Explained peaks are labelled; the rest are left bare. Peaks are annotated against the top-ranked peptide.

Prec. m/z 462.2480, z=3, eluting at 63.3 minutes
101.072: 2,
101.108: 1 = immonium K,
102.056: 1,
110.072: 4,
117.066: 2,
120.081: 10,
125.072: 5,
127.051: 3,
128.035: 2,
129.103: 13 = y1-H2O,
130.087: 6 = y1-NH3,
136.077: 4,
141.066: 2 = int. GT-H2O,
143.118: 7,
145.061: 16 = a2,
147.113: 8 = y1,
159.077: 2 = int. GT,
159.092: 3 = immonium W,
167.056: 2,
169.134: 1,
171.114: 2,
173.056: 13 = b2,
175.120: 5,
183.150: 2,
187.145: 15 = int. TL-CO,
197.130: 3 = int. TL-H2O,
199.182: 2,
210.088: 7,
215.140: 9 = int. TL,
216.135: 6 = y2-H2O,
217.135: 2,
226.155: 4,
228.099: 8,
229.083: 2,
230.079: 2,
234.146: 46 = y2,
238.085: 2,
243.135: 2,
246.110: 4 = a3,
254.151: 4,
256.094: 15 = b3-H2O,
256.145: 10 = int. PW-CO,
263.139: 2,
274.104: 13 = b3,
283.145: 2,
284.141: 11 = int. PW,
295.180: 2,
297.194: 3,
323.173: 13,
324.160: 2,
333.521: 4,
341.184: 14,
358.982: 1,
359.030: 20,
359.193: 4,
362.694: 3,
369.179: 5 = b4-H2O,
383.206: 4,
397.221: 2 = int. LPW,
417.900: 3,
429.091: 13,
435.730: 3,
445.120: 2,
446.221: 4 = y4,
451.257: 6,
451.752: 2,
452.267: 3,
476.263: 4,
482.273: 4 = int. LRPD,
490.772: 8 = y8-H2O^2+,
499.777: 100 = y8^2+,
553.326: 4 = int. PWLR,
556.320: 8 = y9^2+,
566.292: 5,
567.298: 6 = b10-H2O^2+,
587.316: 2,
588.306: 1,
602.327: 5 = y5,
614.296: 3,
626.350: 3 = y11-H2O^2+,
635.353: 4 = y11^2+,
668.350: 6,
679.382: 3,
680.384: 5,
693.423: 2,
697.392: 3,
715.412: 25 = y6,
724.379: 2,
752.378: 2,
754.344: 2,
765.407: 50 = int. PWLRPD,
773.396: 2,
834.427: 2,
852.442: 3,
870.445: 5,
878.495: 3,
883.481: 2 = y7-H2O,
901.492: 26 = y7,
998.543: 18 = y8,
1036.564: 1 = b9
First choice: N(+0.98)GTLPWLRPDSK, very high, 99%
PTMs: deamidation on N1 | Formula: C62H97N17O19 | Calculated mass: 1383.7147 Da | Intensity explained: 65% | Bonds covered: 11 of 11

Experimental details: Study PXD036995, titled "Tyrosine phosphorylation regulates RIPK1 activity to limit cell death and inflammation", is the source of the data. The biological source of the sample is Homo sapiens. Recorded for this sample: strain: HEK293T; material: cells; genotype: overexpression of Flag-tagged human RIPK1; treatment: anti-Flag pull-down of Flag-RIPK1; extract: anti-Flag immunoprecipitate, in-gel tryptic digest. Protein cleavage by trypsin. The instrument was Orbitrap Fusion, and the fragmentation method was HCD.